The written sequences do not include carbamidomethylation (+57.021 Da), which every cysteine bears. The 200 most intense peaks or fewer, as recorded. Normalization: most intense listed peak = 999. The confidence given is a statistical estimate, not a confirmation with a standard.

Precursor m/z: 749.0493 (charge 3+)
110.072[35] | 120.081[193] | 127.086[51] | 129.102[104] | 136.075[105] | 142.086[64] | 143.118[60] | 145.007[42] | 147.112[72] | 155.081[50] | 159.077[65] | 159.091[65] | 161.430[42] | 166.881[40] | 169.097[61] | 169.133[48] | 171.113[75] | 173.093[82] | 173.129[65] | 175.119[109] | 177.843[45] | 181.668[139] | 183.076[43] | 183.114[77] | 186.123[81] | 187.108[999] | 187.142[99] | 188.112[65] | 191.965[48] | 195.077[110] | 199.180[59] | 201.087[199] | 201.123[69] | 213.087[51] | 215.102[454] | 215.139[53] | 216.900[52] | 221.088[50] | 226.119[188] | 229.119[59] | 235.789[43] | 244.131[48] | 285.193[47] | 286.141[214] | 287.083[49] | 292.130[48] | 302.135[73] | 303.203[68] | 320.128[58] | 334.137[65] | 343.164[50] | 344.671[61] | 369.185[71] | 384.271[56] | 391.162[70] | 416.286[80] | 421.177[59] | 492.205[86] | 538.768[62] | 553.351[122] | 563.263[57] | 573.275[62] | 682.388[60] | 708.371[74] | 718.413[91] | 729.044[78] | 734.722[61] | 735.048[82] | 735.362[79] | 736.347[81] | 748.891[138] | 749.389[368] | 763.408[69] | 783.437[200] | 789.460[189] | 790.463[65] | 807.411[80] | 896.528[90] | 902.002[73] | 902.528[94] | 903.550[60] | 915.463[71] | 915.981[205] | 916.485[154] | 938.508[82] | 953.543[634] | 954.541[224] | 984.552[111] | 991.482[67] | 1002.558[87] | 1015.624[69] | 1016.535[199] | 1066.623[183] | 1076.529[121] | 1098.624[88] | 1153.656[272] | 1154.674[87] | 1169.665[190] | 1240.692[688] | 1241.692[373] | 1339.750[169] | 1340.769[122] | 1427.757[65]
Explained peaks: 110.072 Imm-H, 120.081 Imm-F, 129.102 y1-H2O, 143.118 int VA-CO, 147.112 y1, 159.077 int TG, 171.113 int VA, 173.093 int AE-CO, 173.129 int SI-CO, 183.076 int AE-H2O, 183.114 int SI-H2O, 187.108 a2, 187.142 int LT-CO, 188.112 a2 M+1, 201.087 int AE, 201.123 int SI, 215.102 b2, 215.139 int LT, 285.193 y3-H2O, 286.141 b3, 302.135 int AET, 303.203 y3, 334.137 int FDA, 391.162 int GFDA, 416.286 y4, 553.351 y5, 682.388 y6, 763.408 y15++, 783.437 y7, 896.528 y8, 915.981 y18++, 916.485 y18++ M+1, 953.543 y9, 954.541 y9 M+1, 991.482 b20-H2O++, 1066.623 y10, 1153.656 y11, 1240.692 y12, 1241.692 y12 M+1, 1339.750 y13
Candidates:
1. DVAETGFDAVSSIGLTEHIGVK: confident
Mods: none; Precursor mass error: -0.6 ppm; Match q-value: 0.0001; Neutral mass: 2244.126 Da; Residues whose order the peaks leave open: D1-V2, T5-F7, D8-A9, G20-V21
Likely also present: DLNLLRPIYAPTAAYGHFGR/3 at m/z 749.07, with 175.119 y1, 229.119 b2, 343.164 b3, 736.347 y6, 1076.529 y10, 1098.624 b9, 1169.665 b10

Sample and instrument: The sample material stems from Mycobacterium tuberculosis H37Rv. Protease for the digest: trypsin. Instrument | Orbitrap Eclipse.